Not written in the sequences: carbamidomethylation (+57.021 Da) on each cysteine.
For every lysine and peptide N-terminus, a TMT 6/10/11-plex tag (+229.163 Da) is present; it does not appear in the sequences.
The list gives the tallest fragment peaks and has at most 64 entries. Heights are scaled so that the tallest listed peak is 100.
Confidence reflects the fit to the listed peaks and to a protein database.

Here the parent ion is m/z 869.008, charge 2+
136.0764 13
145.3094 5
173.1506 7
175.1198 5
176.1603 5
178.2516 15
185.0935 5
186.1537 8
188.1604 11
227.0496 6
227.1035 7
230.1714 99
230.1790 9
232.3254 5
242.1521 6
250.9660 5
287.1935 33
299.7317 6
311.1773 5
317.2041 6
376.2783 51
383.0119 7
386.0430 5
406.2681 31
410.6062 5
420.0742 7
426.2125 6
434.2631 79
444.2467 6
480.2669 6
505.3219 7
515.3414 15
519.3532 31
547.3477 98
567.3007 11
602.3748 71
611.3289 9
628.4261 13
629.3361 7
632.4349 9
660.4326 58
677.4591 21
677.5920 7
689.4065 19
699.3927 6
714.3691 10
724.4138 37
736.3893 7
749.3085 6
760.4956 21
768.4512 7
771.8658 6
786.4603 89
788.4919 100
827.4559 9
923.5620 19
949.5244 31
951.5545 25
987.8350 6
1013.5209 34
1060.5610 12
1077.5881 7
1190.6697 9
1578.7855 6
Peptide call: GFLLQYPSPEK
Confidence: 99%
Elemental formula: C77[13C]8H131N15[15N]2O21
Calculated mass: 1735.9915 Da
Bond coverage: 10 of 10
Protein: ACT domain-containing protein (Dhaf_3129, B8G091)
Protein positions: 36-46
Observed mass: 1736.001 Da
Annotation: 136.0764 is Y immonium, 185.0935 is internal PS, 227.1035 is internal PE, 230.1714 is tag ion, 242.1521 is internal LQ, 287.1935 is b1, 376.2783 is y1, 406.2681 is a2, 434.2631 is b2, 505.3219 is y2, 519.3532 is a3, 547.3477 is b3, 602.3748 is y3, 632.4349 is a4, 660.4326 is b4, 689.4065 is y4, 760.4956 is a5, 768.4512 is y5-H2O, 786.4603 is y5, 788.4919 is b5, 923.5620 is a6, 949.5244 is y6, 951.5545 is b6, 1060.5610 is y7-NH3, 1077.5881 is y7, 1190.6697 is y8

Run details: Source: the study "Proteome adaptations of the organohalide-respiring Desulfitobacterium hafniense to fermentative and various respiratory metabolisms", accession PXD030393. Biological source: Desulfitobacterium hafniense DCB-2. Experimental condition: strain: DCB-2; material: cells; extract: OFF-Gel peptide fraction; fraction: 07. Proteolytic enzyme: trypsin. These are HCD spectra acquired on Orbitrap Fusion Lumos.